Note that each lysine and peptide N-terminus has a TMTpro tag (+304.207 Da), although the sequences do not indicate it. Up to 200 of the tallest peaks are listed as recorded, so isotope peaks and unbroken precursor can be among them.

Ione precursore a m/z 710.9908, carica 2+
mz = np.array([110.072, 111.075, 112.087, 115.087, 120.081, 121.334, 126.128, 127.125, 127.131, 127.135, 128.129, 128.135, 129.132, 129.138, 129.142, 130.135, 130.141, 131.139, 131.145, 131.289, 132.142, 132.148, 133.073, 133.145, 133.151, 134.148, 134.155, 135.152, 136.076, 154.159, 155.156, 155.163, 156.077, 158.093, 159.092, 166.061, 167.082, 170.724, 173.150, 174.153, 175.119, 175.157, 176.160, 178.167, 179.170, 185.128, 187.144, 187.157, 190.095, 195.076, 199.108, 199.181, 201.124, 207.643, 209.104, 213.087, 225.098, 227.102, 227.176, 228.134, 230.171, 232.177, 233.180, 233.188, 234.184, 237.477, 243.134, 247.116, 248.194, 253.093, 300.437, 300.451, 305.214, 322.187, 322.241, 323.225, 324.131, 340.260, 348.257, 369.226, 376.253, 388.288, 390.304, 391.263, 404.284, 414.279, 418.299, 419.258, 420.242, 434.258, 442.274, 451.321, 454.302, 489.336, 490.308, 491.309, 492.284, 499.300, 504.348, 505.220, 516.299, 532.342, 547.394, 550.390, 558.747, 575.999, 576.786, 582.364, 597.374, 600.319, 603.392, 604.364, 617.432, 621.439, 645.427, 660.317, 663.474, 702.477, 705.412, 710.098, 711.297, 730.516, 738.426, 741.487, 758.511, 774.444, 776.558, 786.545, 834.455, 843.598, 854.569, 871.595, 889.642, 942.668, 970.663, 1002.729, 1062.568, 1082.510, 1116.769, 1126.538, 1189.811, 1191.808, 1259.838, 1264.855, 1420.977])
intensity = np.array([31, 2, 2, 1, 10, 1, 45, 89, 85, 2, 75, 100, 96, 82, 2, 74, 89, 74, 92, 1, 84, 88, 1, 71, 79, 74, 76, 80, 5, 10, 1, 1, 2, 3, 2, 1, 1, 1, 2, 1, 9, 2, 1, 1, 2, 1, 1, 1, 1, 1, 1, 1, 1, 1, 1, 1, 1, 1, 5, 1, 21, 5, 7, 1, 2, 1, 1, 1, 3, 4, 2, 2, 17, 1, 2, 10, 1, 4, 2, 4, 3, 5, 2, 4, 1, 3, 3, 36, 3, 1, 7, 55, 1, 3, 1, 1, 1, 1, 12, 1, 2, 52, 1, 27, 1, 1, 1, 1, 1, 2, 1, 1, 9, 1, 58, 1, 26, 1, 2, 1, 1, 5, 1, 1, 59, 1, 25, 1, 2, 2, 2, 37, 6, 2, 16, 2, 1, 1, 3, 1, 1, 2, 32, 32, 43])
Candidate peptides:
* NLILLVK, near certain
Formula: C55[13C]14H123N11[15N]4O15
Error: -0.3 ppm
Intensity explained: 86%
From protein: 2'-5'-oligoadenylate synthase 3 (OAS3, Q9Y6K5)
Taxon: Homo sapiens
Measured neutral mass: 1419.967 Da
Fragment ions:
126.128: reporter ion
127.125: reporter ion
127.131: reporter ion
127.135: reporter ion
128.129: reporter ion
128.135: reporter ion
129.132: reporter ion
129.138: reporter ion
129.142: reporter ion
130.135: reporter ion
130.141: reporter ion
131.139: reporter ion
131.145: reporter ion
132.142: reporter ion
132.148: reporter ion
133.145: reporter ion
133.151: reporter ion
134.148: reporter ion
134.155: reporter ion
135.152: reporter ion
199.181: int. LI-CO
227.176: int. LI
305.214: cleaved tag
340.260: int. LIL
391.263: a1
419.258: b1
451.321: y1
504.348: a2
532.342: b2
550.390: y2
617.432: a3
645.427: b3
663.474: y3
702.477: precursor-NH3++
730.516: a4
741.487: b4-NH3
758.511: b4
776.558: y4
843.598: a5
854.569: b5-NH3
871.595: b5
889.642: y5
942.668: a6
970.663: b6
1002.729: y6
1420.977: precursor

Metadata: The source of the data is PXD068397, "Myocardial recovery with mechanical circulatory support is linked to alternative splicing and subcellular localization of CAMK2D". Sample source (organism): Homo sapiens. The proteins underwent trypsin digestion. The mass spectrometer used for acquisition was Q Exactive HF-X. Processing: isotope clusters collapsed and converted to charge 1; other peaks left as measured.